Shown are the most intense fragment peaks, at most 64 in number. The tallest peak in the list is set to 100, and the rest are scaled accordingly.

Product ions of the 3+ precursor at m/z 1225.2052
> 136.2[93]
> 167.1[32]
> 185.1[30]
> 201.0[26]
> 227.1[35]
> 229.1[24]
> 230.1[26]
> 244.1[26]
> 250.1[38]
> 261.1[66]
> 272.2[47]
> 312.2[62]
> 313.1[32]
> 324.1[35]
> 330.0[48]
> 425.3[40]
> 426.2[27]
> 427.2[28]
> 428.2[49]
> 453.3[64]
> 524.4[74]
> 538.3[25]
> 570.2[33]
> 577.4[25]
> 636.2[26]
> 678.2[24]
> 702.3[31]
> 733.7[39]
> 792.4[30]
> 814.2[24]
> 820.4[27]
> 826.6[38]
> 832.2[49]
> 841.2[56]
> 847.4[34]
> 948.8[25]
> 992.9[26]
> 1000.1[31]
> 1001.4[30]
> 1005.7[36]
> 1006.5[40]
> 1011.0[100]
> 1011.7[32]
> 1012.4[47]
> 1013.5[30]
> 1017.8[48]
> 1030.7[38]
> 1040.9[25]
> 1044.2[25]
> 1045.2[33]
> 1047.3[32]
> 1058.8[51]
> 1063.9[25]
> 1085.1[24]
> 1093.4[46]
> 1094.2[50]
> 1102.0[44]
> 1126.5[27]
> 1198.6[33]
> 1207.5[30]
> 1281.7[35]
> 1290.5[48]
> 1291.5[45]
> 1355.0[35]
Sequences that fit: unassigned

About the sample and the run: Sample origin: Mus musculus. MS/MS acquired on Orbitrap Fusion Lumos. The fragment scans are low resolution (about ±0.5 m/z).